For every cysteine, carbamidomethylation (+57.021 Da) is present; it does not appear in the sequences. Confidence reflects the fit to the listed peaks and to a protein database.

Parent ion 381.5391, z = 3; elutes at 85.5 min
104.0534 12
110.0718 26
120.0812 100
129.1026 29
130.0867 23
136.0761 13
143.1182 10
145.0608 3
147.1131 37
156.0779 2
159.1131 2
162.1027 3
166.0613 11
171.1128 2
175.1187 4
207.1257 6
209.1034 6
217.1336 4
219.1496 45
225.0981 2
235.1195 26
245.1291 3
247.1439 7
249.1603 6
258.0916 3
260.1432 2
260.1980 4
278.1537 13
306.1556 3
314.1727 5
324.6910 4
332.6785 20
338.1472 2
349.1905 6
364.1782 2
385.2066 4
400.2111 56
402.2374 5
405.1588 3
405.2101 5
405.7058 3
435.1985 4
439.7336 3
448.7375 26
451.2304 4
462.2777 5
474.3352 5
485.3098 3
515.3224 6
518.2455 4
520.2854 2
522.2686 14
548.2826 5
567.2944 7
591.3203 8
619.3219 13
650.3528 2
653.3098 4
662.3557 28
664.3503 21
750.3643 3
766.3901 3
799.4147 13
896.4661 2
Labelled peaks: 147.1131 [y1 +K] | 278.1537 [y2 +M] | 349.1905 [y3 +A] | 462.2777 [y4 +L] | 591.3203 [y5 +E] | 662.3557 [y6 +A] | 799.4147 [y7 +H] | 400.2111 [y7^2+] | 896.4661 [y8 +P] | 448.7375 [y8^2+] | 522.2686 [y9^2+ +F] | 247.1439 [b2 +VF] | 129.1026 [y1-H2O] | 130.0867 [y1-NH3] | 260.1432 [y2-H2O] | 439.7336 [y8-H2O^2+] | 219.1496 [a2] | 207.1257 [internal PH-CO] | 209.1034 [internal HA] | 217.1336 [internal FP-CO] | 235.1195 [internal PH] | 245.1291 [internal FP] | 306.1556 [internal PHA] | 314.1727 [internal AEL] | 338.1472 [internal HAE] | 385.2066 [internal AELA] | 435.1985 [internal PHAE] | 451.2304 [internal HAEL] | 548.2826 [internal PHAEL] | 619.3219 [internal PHAELA] | 104.0534 [imm M] | 110.0718 [imm H] | 120.0812 [imm F]
Peptide call: VFPHAELAMK (99%)
Modified residues: none
Elemental formula: C53H83N13O13S
Calculated monoisotopic mass: 1141.5954 Da
Matched intensity: 76%
Backbone bonds with an ion: 9 of 9
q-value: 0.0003
Source protein: ATPase family AAA domain-containing protein 2 (ATAD2, A0A8V0XR41)
Residues: 699-708
Residues the ladder does not order: none

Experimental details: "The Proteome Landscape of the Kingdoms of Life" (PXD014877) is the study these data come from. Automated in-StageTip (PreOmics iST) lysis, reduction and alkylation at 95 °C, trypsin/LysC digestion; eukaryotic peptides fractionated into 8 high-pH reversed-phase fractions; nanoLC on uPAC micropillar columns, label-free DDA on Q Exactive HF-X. Recorded for this sample: organism: Gallus gallus; fraction: high-pH fraction 7. The peptides come from proteins digested with trypsin. Fragmentation technique: HCD.